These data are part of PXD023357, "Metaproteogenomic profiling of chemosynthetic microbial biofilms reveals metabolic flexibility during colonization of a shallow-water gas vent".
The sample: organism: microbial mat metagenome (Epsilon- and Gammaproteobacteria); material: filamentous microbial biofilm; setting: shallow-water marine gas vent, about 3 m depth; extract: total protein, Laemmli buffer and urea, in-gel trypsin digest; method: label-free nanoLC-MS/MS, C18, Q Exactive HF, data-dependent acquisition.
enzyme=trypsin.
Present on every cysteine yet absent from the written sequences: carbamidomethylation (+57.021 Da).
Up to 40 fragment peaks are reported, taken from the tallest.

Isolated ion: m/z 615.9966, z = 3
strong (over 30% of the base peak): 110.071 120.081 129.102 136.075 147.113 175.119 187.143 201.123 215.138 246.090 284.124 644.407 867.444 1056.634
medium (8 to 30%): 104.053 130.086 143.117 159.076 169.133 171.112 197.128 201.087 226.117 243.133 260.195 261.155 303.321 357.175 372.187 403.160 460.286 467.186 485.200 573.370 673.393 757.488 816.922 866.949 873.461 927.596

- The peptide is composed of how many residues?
  The peptide is 17 residues long.

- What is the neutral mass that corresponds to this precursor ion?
  M = (m/z − 1.00728) × 3 = 1844.968 Da.

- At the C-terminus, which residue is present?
  R (arginine).

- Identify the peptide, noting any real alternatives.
  ITGDDCKEGLIAIVSVR
Match probability: 99%

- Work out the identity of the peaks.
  {"y6": 644.407, "y1": 175.119, "b2": 215.138, "y10": 1056.634, "a2": 187.143, "y16^2+ isotope": 867.444, "y16^2+": 866.949, "y5": 573.370, "b2-H2O": 197.128, "y9": 927.596, "y4": 460.286, "y7": 757.488}

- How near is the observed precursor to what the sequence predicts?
  Computed m/z 615.9961, giving +0.7 ppm error.

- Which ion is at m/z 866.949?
  mz=866.949; ion=y16^2+; description=the last 16 residues (TGDDCKEGLIAIVSVR), charge 2+

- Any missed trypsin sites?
  Cleavage did not occur after K7; the total is 1.

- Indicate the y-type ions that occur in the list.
  y1, y4, y5, y6, y7, y9, y10 and y16.